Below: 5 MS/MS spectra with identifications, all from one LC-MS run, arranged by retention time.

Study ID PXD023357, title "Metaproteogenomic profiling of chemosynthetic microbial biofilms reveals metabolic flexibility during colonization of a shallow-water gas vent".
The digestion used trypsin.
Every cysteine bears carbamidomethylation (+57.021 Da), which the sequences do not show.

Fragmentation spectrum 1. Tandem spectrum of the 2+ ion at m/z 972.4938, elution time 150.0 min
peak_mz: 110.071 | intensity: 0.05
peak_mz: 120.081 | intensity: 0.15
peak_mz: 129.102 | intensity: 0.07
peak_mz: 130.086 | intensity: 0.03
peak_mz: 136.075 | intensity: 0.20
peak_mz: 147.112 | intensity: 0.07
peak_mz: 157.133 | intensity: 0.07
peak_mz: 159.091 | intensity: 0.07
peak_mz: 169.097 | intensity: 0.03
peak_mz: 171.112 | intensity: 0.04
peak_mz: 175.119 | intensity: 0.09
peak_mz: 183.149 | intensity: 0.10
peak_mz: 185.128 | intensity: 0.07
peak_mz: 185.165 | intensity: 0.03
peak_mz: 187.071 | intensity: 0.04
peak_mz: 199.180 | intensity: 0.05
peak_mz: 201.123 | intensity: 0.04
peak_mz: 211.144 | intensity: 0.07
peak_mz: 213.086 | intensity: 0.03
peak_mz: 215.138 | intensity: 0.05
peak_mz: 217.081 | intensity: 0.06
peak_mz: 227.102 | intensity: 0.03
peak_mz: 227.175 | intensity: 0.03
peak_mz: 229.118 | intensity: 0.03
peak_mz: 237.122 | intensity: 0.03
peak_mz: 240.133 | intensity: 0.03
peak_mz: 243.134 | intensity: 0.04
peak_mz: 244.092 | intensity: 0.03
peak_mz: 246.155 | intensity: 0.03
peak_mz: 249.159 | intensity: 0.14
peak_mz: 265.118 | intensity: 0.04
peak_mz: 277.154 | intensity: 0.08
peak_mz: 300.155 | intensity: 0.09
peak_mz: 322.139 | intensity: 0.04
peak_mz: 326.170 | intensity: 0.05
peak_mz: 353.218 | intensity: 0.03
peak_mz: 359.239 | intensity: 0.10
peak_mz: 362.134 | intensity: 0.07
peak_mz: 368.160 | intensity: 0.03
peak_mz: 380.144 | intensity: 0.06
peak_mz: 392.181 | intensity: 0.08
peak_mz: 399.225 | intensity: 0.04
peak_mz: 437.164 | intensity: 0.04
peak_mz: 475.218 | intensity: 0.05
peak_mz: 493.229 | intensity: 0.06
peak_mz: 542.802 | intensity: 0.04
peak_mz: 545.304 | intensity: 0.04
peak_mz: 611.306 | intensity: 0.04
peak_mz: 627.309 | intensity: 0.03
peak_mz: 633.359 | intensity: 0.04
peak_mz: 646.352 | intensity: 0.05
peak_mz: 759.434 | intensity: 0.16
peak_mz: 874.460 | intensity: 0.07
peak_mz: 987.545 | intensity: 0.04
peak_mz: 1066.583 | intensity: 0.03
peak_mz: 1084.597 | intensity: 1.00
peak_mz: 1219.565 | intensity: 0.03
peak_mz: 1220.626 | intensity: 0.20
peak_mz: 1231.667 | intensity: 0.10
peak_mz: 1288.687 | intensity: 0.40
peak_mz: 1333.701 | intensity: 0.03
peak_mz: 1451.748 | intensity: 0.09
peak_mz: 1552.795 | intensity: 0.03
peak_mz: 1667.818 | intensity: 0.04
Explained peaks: {"y10": 1084.597, "y12": 1288.687, "imm. Y": 136.075, "y7": 759.434, "imm. F": 120.081, "a2": 249.159, "y3": 359.239, "y11": 1231.667, "int(PL-CO)": 183.149, "y13": 1451.748, "int(ADI)": 300.155, "y1": 175.119, "b2": 277.154, "b3": 392.181, "int(IA-CO)": 157.133, "int(YDT-H2O)": 362.134, "int(IA)": 185.128, "y8": 874.460, "int(PL)": 211.144, "int(YDT)": 380.144, "b4": 493.229, "int(DT)": 217.081, "y6": 646.352, "int(LT)": 215.138, "b4-H2O": 475.218, "int(PLD)": 326.170, "y10^2+": 542.802, "y5": 545.304, "int(TYG)": 322.139, "int(DTYG)": 437.164, "int(TY)": 265.118, "y9": 987.545, "y15": 1667.818, "int(AD)": 187.071, "int(LD-CO)": 201.123, "int(TY-CO)": 237.122, "int(LD)": 229.118, "int(YGF)": 368.160, "y2": 246.155, "y14": 1552.795, "y10-H2O": 1066.583}
Proposed sequence: LYDTYGFPLDLTADIAR
Confidence: secure
Other possibilities: nothing close
Modified residues: none
Precursor error: +2.8 ppm
Intensity explained: 79%
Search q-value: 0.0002
Residues whose order the peaks leave open: L1-Y2, A13-D14

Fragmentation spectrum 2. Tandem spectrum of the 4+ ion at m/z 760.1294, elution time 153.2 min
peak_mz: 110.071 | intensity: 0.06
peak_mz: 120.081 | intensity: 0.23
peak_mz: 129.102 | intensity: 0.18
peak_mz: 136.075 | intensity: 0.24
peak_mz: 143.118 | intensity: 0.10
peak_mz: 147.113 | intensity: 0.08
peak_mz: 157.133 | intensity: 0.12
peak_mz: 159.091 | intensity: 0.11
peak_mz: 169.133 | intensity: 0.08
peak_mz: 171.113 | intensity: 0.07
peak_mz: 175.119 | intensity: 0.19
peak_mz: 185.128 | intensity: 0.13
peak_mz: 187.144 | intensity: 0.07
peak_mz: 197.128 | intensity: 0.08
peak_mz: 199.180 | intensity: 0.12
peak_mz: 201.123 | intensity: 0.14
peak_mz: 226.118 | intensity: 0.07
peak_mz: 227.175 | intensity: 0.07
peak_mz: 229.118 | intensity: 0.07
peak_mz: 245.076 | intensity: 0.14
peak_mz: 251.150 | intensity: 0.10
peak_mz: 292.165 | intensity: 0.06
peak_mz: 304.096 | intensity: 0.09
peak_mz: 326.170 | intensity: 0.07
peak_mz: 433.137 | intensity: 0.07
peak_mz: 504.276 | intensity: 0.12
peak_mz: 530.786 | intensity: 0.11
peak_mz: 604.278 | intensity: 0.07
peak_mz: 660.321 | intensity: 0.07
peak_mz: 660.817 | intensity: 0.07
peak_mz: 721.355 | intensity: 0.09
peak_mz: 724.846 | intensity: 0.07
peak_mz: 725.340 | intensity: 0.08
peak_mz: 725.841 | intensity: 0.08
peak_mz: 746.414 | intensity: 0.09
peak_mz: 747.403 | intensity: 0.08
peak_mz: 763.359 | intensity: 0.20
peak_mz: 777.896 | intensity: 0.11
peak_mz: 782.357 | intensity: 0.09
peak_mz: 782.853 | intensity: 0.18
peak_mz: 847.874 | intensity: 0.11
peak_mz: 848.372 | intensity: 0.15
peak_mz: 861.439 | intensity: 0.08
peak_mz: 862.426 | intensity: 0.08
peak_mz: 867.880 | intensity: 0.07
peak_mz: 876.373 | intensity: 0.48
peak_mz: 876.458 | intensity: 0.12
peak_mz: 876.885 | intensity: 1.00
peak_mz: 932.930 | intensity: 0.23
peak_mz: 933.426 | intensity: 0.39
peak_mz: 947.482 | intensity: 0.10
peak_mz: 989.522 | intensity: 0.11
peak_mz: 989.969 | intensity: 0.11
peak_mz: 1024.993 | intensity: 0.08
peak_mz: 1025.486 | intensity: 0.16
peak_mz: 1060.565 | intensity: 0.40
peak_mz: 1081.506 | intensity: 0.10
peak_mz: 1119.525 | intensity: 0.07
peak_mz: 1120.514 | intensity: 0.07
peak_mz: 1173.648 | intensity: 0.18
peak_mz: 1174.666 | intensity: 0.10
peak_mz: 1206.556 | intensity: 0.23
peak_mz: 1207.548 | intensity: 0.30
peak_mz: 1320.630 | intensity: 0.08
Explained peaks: {"b9": 1060.565, "y16^2+ isotope": 933.426, "imm. Y": 136.075, "y10": 1206.556, "y16^2+": 932.930, "b6": 763.359, "y1": 175.119, "b10": 1173.648, "y13^2+ isotope": 782.853, "y18^2+ isotope": 1025.486, "y14^2+ isotope": 848.372, "y4": 504.276, "y14^2+": 847.874, "b8": 989.522, "b9^2+": 530.786, "y6": 746.414, "y13^2+": 782.357, "y19^3+": 721.355, "int(GMD)": 304.096, "y18^2+": 1024.993, "y7": 861.439, "y15-NH3^2+": 867.880, "y11^2+ isotope": 660.817, "y12^2+": 724.846, "int(GMDE)": 433.137, "y9": 1119.525, "y11^2+": 660.321, "b2": 292.165}
Proposed sequence: YKDLQDIIAILGMDELSEEDKNTVER
Confidence: secure
Other possibilities: nothing close
Modified residues: none
Precursor error: -2.5 ppm
Intensity explained: 44%
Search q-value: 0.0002
Residues whose order the peaks leave open: Y1-K2, D3-D6, L11-G12, K21-N22, T23-E25

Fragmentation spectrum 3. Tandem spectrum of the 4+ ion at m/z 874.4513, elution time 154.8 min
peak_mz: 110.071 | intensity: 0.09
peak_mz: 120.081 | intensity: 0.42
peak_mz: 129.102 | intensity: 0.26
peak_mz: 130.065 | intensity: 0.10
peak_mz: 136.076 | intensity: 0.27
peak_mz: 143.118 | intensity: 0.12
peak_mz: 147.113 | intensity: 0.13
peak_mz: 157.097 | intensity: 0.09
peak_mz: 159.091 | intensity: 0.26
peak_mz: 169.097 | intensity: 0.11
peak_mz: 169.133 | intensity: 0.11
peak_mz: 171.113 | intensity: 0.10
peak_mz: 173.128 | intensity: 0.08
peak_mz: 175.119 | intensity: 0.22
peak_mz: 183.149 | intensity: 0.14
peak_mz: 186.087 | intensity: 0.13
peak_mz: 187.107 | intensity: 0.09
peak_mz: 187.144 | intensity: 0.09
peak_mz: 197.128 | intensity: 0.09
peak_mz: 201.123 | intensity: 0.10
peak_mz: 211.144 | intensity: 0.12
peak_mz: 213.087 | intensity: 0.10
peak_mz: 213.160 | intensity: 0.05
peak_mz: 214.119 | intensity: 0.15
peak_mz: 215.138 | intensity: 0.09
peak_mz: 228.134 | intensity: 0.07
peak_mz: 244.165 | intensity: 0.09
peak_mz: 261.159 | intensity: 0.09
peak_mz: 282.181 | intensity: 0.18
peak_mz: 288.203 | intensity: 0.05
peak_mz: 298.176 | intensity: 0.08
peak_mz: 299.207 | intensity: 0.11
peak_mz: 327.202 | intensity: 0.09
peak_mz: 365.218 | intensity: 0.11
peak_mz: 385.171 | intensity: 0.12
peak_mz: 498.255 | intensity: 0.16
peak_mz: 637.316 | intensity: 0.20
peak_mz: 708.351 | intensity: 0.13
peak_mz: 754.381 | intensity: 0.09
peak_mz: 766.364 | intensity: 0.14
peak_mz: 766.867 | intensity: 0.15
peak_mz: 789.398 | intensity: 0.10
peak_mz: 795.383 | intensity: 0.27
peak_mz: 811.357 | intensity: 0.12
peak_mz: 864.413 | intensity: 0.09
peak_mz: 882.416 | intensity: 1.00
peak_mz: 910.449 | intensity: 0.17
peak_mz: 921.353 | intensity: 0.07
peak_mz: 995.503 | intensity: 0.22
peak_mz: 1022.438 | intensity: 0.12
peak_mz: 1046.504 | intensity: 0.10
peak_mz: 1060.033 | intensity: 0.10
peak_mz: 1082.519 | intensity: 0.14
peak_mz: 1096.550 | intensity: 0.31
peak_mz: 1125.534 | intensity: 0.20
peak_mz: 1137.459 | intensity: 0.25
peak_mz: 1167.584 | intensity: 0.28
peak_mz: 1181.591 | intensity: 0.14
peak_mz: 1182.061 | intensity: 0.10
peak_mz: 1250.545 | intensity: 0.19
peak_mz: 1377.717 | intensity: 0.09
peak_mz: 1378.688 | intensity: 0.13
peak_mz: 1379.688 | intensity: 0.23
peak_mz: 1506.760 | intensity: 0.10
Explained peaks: {"y8": 882.416, "y10": 1096.550, "y11": 1167.584, "y7": 795.383, "imm. Y": 136.076, "a2": 129.102, "y1": 175.119, "y9": 995.503, "y5": 637.316, "int(PLA)": 282.181, "b19^2+": 910.449, "y9^2+": 498.255, "b3": 214.119, "b12": 1181.591, "int(PI-CO)": 183.149, "y6": 708.351, "int(GQ)": 186.087, "int(GL-CO)": 143.118, "int(PI)": 211.144, "int(AP)": 169.097, "a4": 299.207, "int(GL)": 171.113, "int(PD)": 213.087, "b15": 1506.760, "b16^2+": 789.398, "int(IS)": 201.123, "int(TI-H2O)": 197.128, "y8-H2O": 864.413, "int(TI-CO)": 187.144, "imm. H": 110.071, "y13": 1377.717, "b2": 157.097, "int(TI)": 215.138, "b4": 327.202, "int(IS-CO)": 173.128, "y2": 288.203}
Proposed sequence: GVGLYEPIHGSAPDIAGQGIANPLATISSASMMLR
Confidence: secure
Other possibilities: nothing close
Modified residues: none
Precursor error: +1.8 ppm
Intensity explained: 61%
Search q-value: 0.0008
Residues whose order the peaks leave open: G1-V2, Y5-A12, P13-I15, G17-G19, I20-N22, P23-L24, S31-M33

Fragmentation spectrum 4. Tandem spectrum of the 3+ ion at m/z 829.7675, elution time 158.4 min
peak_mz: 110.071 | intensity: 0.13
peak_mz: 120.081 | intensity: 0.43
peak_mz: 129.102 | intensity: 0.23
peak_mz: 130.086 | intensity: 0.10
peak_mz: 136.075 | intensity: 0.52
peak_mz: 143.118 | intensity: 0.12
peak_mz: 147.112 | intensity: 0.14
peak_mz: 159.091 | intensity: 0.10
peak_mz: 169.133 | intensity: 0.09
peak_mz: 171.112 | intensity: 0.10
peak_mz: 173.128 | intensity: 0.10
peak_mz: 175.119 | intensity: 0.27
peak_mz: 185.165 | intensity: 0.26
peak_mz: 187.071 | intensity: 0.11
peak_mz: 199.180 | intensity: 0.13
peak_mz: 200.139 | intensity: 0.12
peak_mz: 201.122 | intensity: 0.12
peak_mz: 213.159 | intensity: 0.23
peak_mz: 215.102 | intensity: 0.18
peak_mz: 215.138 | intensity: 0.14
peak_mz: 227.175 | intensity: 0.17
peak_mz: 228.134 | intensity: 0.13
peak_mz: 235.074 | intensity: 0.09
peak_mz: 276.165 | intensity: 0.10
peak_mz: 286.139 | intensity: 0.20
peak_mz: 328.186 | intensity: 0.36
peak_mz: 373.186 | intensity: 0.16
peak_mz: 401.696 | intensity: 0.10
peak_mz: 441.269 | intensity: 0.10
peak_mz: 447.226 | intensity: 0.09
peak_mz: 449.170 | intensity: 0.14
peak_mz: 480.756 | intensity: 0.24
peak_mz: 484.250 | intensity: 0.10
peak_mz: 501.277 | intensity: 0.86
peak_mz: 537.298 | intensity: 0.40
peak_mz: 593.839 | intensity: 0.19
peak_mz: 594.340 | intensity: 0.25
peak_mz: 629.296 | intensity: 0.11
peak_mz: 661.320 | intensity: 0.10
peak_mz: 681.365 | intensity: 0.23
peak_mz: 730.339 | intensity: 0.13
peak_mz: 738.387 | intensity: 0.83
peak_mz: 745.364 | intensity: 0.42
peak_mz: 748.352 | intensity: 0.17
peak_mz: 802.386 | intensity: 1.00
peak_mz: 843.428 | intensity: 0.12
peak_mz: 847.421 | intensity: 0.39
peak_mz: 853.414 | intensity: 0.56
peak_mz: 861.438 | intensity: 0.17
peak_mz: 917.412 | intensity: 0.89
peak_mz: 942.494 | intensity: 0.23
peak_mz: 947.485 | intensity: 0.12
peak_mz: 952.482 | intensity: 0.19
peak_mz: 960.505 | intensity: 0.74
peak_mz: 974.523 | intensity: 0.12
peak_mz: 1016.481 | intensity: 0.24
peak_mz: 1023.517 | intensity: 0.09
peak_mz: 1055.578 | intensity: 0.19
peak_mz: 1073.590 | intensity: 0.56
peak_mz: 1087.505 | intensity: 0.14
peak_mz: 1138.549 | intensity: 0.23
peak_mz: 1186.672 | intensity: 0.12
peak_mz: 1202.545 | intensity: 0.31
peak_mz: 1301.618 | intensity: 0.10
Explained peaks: {"y7": 802.386, "y8": 917.412, "y4": 501.277, "y7-CH4SO": 738.387, "b9": 960.505, "y8-CH4SO": 853.414, "b10": 1073.590, "y6": 745.364, "b8": 847.421, "int(LVD)": 328.186, "y11": 1202.545, "y1": 175.119, "a2": 185.165, "y9": 1016.481, "y6-CH4SO": 681.365, "y11-CH4SO": 1138.549, "b9-H2O": 942.494, "b2": 213.159, "int(VDA)": 286.139, "b10-H2O": 1055.578, "y9-CH4SO": 952.482, "int(VD)": 215.102, "b7": 748.352, "int(LL)": 227.175, "y6^2+": 373.186, "int(SM[Oxidation]VD)": 449.170, "int(LL-CO)": 199.180, "b7-H2O": 730.339, "int(LS)": 201.122, "b11": 1186.672, "int(AV-CO)": 143.118, "int(DA)": 187.071, "int(AV)": 171.112, "y7^2+": 401.696, "int(LLVD)": 441.269, "b6": 661.320, "y12": 1301.618, "y2": 276.165, "int(LS-CO)": 173.128, "y4-NH3": 484.250, "y10-CH4SO": 1023.517, "int(SM[Oxidation])": 235.074, "b4": 447.226}
Proposed sequence: VLSM[Oxidation]VDSVLLLVDAVDGPM[Oxidation]PQTR
Confidence: secure
Other possibilities: nothing close
Modified residues: oxidation on M4 and oxidation on M19
Precursor error: +1.9 ppm
Intensity explained: 75%
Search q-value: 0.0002
Residues whose order the peaks leave open: V1-L2, S3-M4, V5-D6, D13-A14, P18-M19, P20-Q21

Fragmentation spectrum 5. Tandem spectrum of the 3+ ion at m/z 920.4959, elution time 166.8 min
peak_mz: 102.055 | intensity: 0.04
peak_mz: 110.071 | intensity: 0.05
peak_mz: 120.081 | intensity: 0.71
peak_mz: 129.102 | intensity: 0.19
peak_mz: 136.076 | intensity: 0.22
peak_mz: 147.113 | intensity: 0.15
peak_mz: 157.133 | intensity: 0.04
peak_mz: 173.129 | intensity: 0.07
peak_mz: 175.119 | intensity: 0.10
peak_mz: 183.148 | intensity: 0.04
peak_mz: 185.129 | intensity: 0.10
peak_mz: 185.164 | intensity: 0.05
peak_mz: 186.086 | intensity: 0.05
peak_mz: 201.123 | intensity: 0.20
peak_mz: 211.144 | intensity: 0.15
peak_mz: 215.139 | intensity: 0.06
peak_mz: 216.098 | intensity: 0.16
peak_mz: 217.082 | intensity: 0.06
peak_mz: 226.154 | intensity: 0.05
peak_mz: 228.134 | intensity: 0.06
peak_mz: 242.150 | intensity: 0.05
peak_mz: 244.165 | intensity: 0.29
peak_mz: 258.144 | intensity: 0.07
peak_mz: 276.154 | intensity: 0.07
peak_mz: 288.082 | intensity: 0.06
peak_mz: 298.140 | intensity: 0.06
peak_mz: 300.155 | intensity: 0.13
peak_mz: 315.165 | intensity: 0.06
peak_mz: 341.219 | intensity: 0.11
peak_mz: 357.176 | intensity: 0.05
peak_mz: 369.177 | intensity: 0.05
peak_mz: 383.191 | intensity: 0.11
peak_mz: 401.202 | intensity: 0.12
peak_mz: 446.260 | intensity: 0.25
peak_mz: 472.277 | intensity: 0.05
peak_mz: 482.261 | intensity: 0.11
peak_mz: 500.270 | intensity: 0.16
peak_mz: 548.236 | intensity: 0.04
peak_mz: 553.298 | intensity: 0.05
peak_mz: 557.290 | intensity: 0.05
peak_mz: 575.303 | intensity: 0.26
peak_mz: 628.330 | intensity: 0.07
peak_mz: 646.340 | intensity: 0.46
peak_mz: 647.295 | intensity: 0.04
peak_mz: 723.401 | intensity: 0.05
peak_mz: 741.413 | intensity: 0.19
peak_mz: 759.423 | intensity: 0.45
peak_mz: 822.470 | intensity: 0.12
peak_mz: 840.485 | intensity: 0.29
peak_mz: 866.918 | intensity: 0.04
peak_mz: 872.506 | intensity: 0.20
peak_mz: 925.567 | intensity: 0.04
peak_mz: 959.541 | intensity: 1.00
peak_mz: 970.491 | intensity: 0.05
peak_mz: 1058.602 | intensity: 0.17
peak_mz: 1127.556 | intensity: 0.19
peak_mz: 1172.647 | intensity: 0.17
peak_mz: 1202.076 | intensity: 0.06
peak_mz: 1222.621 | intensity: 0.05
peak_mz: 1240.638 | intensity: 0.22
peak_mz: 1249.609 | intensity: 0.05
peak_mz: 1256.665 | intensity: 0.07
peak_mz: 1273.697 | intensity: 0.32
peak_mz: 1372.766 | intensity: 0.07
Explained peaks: {"y9": 959.541, "imm. F": 120.081, "y6": 646.340, "y7": 759.423, "y12": 1273.697, "b8": 840.485, "y5": 575.303, "y4": 446.260, "b12": 1240.638, "int(TV)": 201.123, "y8": 872.506, "b7": 741.413, "y1-H2O": 129.102, "b11": 1127.556, "y10": 1058.602, "y11": 1172.647, "b5": 500.270, "int(TN)": 216.098, "y1": 147.113, "b3": 300.155, "b8-H2O": 822.470, "b4": 401.202, "b4-H2O": 383.191, "b5-H2O": 482.261, "int(VQL)": 341.219, "b2": 185.129, "y2-H2O": 258.144, "b6": 628.330, "int(TV-CO)": 173.129, "y13": 1372.766, "y12-NH3": 1256.665, "y2": 276.154, "int(VQ)": 228.134, "int(DT)": 217.082, "int(VTN)": 315.165, "int(GDD)": 288.082, "y5-H2O": 557.290, "a5": 472.277, "int(QL)": 242.150, "b7-H2O": 723.401, "b12-H2O": 1222.621, "a2": 157.133, "imm. E": 102.055}
Proposed sequence: LADTVQLVGDDLFVTNVSILAEGIEK
Confidence: secure
Other possibilities: nothing close
Modified residues: none
Precursor error: +0.7 ppm
Intensity explained: 82%
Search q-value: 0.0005
Residues whose order the peaks leave open: L1-A2, G9-D11, G23-I24